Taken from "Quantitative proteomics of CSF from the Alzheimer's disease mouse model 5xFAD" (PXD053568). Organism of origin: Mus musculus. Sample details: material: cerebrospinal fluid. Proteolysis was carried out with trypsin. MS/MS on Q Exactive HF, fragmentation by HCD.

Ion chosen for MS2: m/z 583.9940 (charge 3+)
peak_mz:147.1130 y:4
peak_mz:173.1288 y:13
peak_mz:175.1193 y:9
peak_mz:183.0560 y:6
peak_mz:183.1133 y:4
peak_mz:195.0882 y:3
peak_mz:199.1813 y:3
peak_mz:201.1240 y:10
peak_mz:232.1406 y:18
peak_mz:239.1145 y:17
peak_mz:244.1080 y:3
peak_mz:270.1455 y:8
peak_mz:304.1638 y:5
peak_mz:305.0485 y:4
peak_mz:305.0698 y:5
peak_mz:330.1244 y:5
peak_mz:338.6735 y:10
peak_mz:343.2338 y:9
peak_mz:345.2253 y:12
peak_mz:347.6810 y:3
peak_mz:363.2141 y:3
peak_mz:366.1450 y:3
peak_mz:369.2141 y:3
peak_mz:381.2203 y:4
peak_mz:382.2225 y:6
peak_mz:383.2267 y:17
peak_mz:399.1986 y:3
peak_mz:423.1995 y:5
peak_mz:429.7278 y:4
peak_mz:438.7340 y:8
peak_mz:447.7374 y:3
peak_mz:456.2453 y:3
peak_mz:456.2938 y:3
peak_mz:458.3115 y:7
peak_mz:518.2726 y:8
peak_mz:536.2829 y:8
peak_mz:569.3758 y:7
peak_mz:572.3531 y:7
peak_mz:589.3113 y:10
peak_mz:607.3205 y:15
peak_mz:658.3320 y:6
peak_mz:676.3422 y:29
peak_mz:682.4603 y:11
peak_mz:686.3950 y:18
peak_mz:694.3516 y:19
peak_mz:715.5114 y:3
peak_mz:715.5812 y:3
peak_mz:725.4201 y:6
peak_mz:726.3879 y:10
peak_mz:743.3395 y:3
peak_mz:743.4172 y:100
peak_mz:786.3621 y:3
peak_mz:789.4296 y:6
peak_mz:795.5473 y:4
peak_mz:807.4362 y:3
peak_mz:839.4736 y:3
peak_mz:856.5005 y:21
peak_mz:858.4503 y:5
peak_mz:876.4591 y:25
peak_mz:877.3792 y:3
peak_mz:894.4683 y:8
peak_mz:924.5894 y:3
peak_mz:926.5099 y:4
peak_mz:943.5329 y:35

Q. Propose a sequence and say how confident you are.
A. HTPSLASLSLGNNLLGR
Chance of being right: 0.99
Close rivals: n/a

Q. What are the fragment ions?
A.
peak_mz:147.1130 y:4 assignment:?
peak_mz:173.1288 y:13 assignment:internal-SL-CO
peak_mz:175.1193 y:9 assignment:y1
peak_mz:183.0560 y:6 assignment:?
peak_mz:183.1133 y:4 assignment:internal-SL-H2O
peak_mz:195.0882 y:3 assignment:?
peak_mz:199.1813 y:3 assignment:?
peak_mz:201.1240 y:10 assignment:internal-SL
peak_mz:232.1406 y:18 assignment:y2
peak_mz:239.1145 y:17 assignment:b2
peak_mz:244.1080 y:3 assignment:?
peak_mz:270.1455 y:8 assignment:?
peak_mz:304.1638 y:5 assignment:b6^2+
peak_mz:305.0485 y:4 assignment:?
peak_mz:305.0698 y:5 assignment:?
peak_mz:330.1244 y:5 assignment:?
peak_mz:338.6735 y:10 assignment:b7-H2O^2+
peak_mz:343.2338 y:9 assignment:?
peak_mz:345.2253 y:12 assignment:y3
peak_mz:347.6810 y:3 assignment:b7^2+
peak_mz:363.2141 y:3 assignment:?
peak_mz:366.1450 y:3 assignment:?
peak_mz:369.2141 y:3 assignment:internal-PSLA
peak_mz:381.2203 y:4 assignment:?
peak_mz:382.2225 y:6 assignment:?
peak_mz:383.2267 y:17 assignment:?
peak_mz:399.1986 y:3 assignment:internal-LGNN
peak_mz:423.1995 y:5 assignment:b4
peak_mz:429.7278 y:4 assignment:?
peak_mz:438.7340 y:8 assignment:b9-H2O^2+
peak_mz:447.7374 y:3 assignment:b9^2+
peak_mz:456.2453 y:3 assignment:internal-PSLAS
peak_mz:456.2938 y:3 assignment:?
peak_mz:458.3115 y:7 assignment:y4
peak_mz:518.2726 y:8 assignment:b5-H2O
peak_mz:536.2829 y:8 assignment:b5
peak_mz:569.3758 y:7 assignment:?
peak_mz:572.3531 y:7 assignment:y5
peak_mz:589.3113 y:10 assignment:b6-H2O
peak_mz:607.3205 y:15 assignment:b6
peak_mz:658.3320 y:6 assignment:?
peak_mz:676.3422 y:29 assignment:b7-H2O
peak_mz:682.4603 y:11 assignment:?
peak_mz:686.3950 y:18 assignment:y6
peak_mz:694.3516 y:19 assignment:b7
peak_mz:715.5114 y:3 assignment:?
peak_mz:715.5812 y:3 assignment:?
peak_mz:725.4201 y:6 assignment:?
peak_mz:726.3879 y:10 assignment:y7-NH3
peak_mz:743.3395 y:3 assignment:?
peak_mz:743.4172 y:100 assignment:y7
peak_mz:786.3621 y:3 assignment:?
peak_mz:789.4296 y:6 assignment:b8-H2O
peak_mz:795.5473 y:4 assignment:?
peak_mz:807.4362 y:3 assignment:b8
peak_mz:839.4736 y:3 assignment:y8-NH3
peak_mz:856.5005 y:21 assignment:y8
peak_mz:858.4503 y:5 assignment:?
peak_mz:876.4591 y:25 assignment:b9-H2O
peak_mz:877.3792 y:3 assignment:?
peak_mz:894.4683 y:8 assignment:b9
peak_mz:924.5894 y:3 assignment:?
peak_mz:926.5099 y:4 assignment:y9-NH3
peak_mz:943.5329 y:35 assignment:y9

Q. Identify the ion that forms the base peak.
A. m/z 743.4172, ion y7, the last 7 residues (GNNLLGR), charge 1+.